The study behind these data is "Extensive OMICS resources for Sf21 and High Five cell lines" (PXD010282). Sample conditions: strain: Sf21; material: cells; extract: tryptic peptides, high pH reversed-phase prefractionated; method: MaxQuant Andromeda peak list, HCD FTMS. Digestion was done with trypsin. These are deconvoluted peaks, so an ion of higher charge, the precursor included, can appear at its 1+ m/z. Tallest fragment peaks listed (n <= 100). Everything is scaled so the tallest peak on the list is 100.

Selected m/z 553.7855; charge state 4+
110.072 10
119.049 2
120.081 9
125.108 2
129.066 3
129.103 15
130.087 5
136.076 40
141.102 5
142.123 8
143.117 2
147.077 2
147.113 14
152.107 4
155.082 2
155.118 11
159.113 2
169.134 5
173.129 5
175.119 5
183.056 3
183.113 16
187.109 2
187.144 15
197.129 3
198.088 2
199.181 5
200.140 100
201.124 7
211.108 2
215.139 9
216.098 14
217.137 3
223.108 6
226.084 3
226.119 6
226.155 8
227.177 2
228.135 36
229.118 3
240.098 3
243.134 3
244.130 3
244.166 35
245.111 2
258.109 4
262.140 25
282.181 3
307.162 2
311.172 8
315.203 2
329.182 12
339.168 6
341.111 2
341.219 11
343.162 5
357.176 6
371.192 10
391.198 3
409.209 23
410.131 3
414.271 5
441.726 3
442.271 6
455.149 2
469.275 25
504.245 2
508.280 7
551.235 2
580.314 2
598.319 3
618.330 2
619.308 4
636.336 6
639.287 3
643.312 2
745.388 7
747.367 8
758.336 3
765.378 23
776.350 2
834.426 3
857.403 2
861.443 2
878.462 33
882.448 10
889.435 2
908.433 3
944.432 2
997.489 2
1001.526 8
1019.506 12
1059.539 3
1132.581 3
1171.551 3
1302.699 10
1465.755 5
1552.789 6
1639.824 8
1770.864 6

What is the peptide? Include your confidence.
#1 LTNIMSSYGLLHHFEPGAPK | high, 99%

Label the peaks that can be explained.
ion	m/z
y1	147.113
y2	244.166
y3	315.203
y5	469.275
y6	598.319
y7	745.388
y8	882.448
y8²⁺	441.726
y9	1019.506
y10	1132.581
y12	1302.699
y13	1465.755
y14	1552.789
y15	1639.824
y16	1770.864
b2	215.139
b3	329.182
b4	442.271
b7	747.367
y1-H2O	129.103
y1-NH3	130.087
y2-H2O	226.155
y6-H2O	580.314
b2-H2O	197.129
b3-H2O	311.172
b6-NH3	643.312
a2	187.144
a4	414.271
int PGA	226.119
int HHFE	551.235
Imm-H	110.072
Imm-F	120.081
Imm-Y	136.076

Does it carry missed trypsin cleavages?
Zero.

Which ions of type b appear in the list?
b2, b3, b4 and b7.

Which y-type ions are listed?
y1, y2, y3, y5, y6, y7, y8, y9, y10, y12, y13, y14, y15 and y16.

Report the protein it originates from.
Alpha-2-macroglobulin receptor-associated protein isoform X1 (LOC118269690, A0A9R0D5F7, Spodoptera frugiperda), residues 104 to 123 (other genes whose proteins hold it: 1).